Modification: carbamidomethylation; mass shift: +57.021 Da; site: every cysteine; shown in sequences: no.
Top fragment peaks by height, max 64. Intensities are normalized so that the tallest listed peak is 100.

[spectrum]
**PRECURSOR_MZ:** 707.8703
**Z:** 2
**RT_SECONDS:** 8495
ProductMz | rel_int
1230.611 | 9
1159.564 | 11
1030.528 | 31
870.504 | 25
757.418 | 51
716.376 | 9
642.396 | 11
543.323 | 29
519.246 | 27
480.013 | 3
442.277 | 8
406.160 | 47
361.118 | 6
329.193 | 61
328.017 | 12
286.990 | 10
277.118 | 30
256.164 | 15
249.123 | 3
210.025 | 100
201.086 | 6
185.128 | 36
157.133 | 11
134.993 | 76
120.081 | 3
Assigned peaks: 329.193 (y3); 442.277 (y4); 543.323 (y5); 642.396 (y6); 757.418 (y7); 870.504 (y8); 1030.528 (y9); 1159.564 (y10); 1230.611 (y11); 185.128 (b2); 256.164 (b3); 157.133 (a2); 201.086 (int. AE); 361.118 (int. AEC)
Likeliest peptide: LAAECIDVTLPGR
How sure: 0.99
Modified residues: only the fixed ones
Mass error: -1.8 ppm
Backbone bonds with an ion: 9 of 12
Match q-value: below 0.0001
Precursor neutral mass: 1413.726 Da

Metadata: Origin (species): Pseudomonas putida KT2440. Proteolysis was carried out with trypsin. Instrument for these spectra: LTQ Orbitrap XL.